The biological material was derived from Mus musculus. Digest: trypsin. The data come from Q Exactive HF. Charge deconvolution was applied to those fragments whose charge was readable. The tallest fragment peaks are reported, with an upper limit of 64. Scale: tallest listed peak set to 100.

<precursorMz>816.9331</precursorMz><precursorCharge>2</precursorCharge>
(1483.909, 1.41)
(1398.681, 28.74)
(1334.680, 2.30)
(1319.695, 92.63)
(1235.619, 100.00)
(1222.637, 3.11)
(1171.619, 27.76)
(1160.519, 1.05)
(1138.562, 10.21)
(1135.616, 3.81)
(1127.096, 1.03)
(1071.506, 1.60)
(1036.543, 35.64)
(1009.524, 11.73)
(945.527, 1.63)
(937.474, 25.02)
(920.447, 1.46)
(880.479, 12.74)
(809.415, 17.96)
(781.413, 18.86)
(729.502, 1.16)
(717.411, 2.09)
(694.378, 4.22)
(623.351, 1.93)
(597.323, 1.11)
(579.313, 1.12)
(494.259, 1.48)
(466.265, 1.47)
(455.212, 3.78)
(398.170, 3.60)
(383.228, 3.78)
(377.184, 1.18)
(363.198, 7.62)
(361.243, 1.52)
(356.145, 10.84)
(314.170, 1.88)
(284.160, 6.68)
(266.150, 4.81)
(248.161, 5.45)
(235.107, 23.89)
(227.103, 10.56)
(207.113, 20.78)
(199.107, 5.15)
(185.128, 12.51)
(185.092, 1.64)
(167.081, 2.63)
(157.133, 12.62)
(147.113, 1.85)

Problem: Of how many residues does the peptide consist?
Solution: Peptide length = 15 residues.

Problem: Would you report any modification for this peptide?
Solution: Modifications to report: none.

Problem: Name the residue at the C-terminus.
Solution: Arginine (R)

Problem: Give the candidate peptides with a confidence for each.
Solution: ALEPSVVQGEFITSR
Reliability: 0.99

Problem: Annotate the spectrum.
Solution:
- y3, 363.20
- y5, 623.35
- y7, 809.42
- y8, 937.47
- y9, 1036.54
- y10, 1135.62
- y11, 1222.64
- y12, 1319.70
- y14²⁺, 781.41
- b2, 185.13
- b3, 314.17
- b6, 597.32
- y8-NH3, 920.45
- b6-H2O, 579.31
- a2, 157.13
- PS-H2O internal, 167.08
- PS internal, 185.09
- EP-CO internal, 199.11
- EP internal, 227.10
- PSV-H2O internal, 266.15
- PSV internal, 284.16
- PSVV internal, 383.23